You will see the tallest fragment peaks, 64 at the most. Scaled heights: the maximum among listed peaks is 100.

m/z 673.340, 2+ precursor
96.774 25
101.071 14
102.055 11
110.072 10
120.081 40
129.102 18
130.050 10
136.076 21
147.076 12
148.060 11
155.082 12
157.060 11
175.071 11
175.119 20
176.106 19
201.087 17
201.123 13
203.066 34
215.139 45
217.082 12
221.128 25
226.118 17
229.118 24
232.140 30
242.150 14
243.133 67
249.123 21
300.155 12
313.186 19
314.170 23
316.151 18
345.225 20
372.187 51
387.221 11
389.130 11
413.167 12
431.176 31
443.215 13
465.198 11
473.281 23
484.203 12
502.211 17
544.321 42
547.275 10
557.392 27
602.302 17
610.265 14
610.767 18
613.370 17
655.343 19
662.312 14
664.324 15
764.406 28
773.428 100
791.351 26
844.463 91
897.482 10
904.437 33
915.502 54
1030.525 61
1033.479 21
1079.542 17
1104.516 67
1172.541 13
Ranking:
1. SDLDAATQAQLGR | 99%
PTMs: none
Bond coverage: 10 of 12
Peptide ends: one end was not made by the enzyme
Order not shown by the fragments: S1-D2, T7-Q8
Marked peaks:
96.774 25 none
101.071 14 Imm-Q
102.055 11 none
110.072 10 none
120.081 40 none
129.102 18 none
130.050 10 none
136.076 21 none
147.076 12 none
148.060 11 none
155.082 12 none
157.060 11 none
175.071 11 a2+
175.119 20 y1+
176.106 19 none
201.087 17 none
201.123 13 int. DL-CO
203.066 34 b2+
215.139 45 none
217.082 12 none
221.128 25 none
226.118 17 none
229.118 24 int. DL
232.140 30 y2+
242.150 14 int. QL
243.133 67 none
249.123 21 none
300.155 12 int. LDA
313.186 19 int. AQL
314.170 23 none
316.151 18 b3+
345.225 20 y3+
372.187 51 int. AATQ
387.221 11 y7++
389.130 11 none
413.167 12 b4-H2O+
431.176 31 b4+
443.215 13 none
465.198 11 none
473.281 23 y4+
484.203 12 b5-H2O+
502.211 17 b5+
544.321 42 y5+
547.275 10 none
557.392 27 none
602.302 17 none
610.265 14 none
610.767 18 none
613.370 17 none
655.343 19 y6-NH3+
662.312 14 none
664.324 15 prec-H2O++
764.406 28 none
773.428 100 y7+
791.351 26 none
844.463 91 y8+
897.482 10 y9-H2O+
904.437 33 none
915.502 54 y9+
1030.525 61 y10+
1033.479 21 none
1079.542 17 none
1104.516 67 none
1172.541 13 none

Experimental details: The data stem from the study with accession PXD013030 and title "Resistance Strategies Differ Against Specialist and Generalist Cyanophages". Sample details: organism: Synechococcus; treatment: cyanophage infection. Proteins were subjected to digestion with trypsin. Fragment spectra were generated by HCD and measured on Q Exactive.